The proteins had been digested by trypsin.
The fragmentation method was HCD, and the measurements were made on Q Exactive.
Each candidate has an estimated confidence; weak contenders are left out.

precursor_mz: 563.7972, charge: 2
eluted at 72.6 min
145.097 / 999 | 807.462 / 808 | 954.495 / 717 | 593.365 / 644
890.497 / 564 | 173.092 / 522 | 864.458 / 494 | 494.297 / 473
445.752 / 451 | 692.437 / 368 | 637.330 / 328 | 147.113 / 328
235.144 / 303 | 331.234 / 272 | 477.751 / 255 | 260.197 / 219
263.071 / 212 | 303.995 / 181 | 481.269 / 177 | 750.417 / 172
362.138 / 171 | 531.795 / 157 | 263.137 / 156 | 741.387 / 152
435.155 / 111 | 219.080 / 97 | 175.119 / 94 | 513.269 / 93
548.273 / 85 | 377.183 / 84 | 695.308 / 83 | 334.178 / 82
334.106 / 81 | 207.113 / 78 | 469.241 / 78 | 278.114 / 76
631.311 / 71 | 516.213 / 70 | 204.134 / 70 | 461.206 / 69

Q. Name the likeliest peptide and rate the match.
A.
- VYNISEFVR [99%]

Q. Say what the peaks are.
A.
864.458: y7
637.330: y5
235.144: a2
750.417: y6
263.137: b2
175.119: y1
377.183: b3

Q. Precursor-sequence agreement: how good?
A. The mass error is -1.8 ppm, as the calculated m/z is 563.7982.

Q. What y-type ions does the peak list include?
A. y1, y5, y6 and y7.

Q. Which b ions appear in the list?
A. b2 and b3.